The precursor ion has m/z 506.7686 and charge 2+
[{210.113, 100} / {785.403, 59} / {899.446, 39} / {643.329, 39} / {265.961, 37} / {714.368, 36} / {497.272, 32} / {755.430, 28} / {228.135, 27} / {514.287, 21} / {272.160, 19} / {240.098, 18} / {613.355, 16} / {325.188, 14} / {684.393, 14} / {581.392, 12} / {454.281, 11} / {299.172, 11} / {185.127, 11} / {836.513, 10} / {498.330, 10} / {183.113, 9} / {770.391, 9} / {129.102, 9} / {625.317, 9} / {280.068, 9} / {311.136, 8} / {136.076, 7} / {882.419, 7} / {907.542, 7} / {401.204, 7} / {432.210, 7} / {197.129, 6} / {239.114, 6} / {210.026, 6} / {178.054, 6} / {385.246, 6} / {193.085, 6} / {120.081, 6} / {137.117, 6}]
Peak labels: 185.127 [y1 +R[+10.0083]]; 272.160 [y2 +S]; 401.204 [y3 +E]; 514.287 [y4 +I]; 643.329 [y5 +E]; 714.368 [y6 +A]; 785.403 [y7 +A]; 899.446 [y8 +N]; 228.135 [b2 +IN]; 299.172 [b3 +A]; 625.317 [y5-18]; 882.419 [y8-17]
Call: INAAEIESR[+10.0083]
Assignment confidence: very high, 99%
Modified residues: a heavy SILAC label on R9
Formula: C35[13C]6H71N9[15N]4O16
Theoretical neutral mass: 1011.5224 Da
Share of listed intensity explained: 41%
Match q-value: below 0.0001
Source protein: Tyrosine-protein phosphatase non-receptor type 11 (PTPN11, Q06124)
Protein's organism: Homo sapiens
Observed mass: 1011.523 Da
Order not fixed by the main ion series: none

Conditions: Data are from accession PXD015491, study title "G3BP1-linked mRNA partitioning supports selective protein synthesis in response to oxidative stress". Sample from Homo sapiens. Sample details: strain: PC-3; material: cells; extract: streptavidin pull-down of APEX-biotinylated proteins; silac mix: light empty-vector APEX control and heavy APEX-G3BP1. enzyme=trypsin. Spectra were acquired by HCD fragmentation; the instrument was Orbitrap Fusion Lumos.